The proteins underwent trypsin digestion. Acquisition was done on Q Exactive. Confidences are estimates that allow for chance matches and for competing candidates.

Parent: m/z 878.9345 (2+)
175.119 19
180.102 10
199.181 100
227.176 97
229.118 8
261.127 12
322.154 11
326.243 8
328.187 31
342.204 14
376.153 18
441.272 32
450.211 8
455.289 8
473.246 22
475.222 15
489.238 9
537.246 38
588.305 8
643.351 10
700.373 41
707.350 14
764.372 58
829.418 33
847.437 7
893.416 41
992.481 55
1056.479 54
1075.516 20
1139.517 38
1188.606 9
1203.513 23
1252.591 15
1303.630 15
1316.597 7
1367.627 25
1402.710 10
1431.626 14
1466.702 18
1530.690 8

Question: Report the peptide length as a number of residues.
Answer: It has 15 residues.

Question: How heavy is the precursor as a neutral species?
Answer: 1755.854 Da. Working: subtract the proton mass 1.00728 from the m/z, then multiply by 2.

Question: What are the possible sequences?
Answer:
- LIVDLM(+15.99)YEGGISQM(+15.99)R	firm

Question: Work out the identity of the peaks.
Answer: 175.119 y1 | 199.181 a2 | 227.176 b2 | 229.118 int DL | 261.127 int LM(+15.99) | 322.154 y2 | 326.243 b3 | 328.187 int IVD | 376.153 int DLM(+15.99) | 441.272 b4 | 450.211 y3 | 473.246 y4-CH4SO | 475.222 int VDLM(+15.99) | 537.246 y4 | 643.351 y6-CH4SO | 700.373 y7-CH4SO | 707.350 y6 | 764.372 y7 | 829.418 y8-CH4SO | 893.416 y8 | 992.481 y9-CH4SO | 1056.479 y9 | 1139.517 y10-CH4SO | 1203.513 y10 | 1252.591 y11-CH4SO | 1316.597 y11 | 1367.627 y12-CH4SO | 1431.626 y12 | 1466.702 y13-CH4SO | 1530.690 y13

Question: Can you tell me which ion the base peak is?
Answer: The peak at m/z 199.181 comes from a2, that is, the first 2 residues (LI), charge 1+, minus CO.

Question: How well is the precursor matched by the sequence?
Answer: m/z (calc) = 878.9340; error = +0.5 ppm.

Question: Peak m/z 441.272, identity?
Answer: m/z 441.272 is identified as b4, representing the first 4 residues (LIVD), charge 1+.

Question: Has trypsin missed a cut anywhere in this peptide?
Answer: Count: 0.